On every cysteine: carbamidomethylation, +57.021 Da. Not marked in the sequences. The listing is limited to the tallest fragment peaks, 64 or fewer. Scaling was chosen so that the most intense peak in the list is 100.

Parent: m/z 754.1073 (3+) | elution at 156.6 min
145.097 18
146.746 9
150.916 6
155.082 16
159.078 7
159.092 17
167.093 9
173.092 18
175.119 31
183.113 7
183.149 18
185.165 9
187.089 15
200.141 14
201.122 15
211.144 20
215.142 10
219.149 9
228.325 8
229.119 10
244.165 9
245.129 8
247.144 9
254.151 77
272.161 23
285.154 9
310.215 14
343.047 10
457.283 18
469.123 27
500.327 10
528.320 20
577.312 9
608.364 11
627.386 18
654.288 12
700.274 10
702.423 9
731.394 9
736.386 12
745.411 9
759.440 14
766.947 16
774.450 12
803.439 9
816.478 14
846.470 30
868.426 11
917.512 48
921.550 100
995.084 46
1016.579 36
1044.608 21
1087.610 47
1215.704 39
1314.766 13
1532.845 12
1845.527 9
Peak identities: y1+ +R at 175.119, y6+ at 702.423, y7+ +G at 759.440, y8+ +S at 846.470, y9+ +A at 917.512, y10+ +V at 1016.579, y11+ +A at 1087.610, y12+ +K at 1215.704, y12++ at 608.364, y13+ +V at 1314.766, y15++ +FA at 766.947, y16++ +V at 816.478, y18++ +PL at 921.550, y19++ +F at 995.084, y20++ +V at 1044.608, b2+ +AT at 173.092, b3+ +V at 272.161, b2-H2O+ at 155.082, b3-H2O+ at 254.151, a2+ at 145.097, a3+ at 244.165, int(AS) at 159.078, int(TV-H2O) at 183.113, int(PL-CO) at 183.149, int(KA) at 200.141, int(TV) at 201.122, int(PL) at 211.144, int(VF-CO) at 219.149, int(VE) at 229.119, int(FP) at 245.129, int(VF) at 247.144, int(PLV) at 310.215, int(VFPL) at 457.283, int(PLVFA) at 528.320, int(PLVFAV) at 627.386
Candidates: {"ATVFPLVFAVKAVASGSVEVIR": "99%"}
Modified residues: none
Chemical formula: C106H174N26O28
Calculated monoisotopic mass: 2259.2991 Da
Mass error: +0.4 ppm
Explained intensity: 76%
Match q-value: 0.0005
Precursor neutral mass: 2259.300 Da

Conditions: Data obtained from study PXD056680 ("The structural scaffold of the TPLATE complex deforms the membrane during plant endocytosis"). The sample is from Arabidopsis thaliana. The proteins had been digested by trypsin.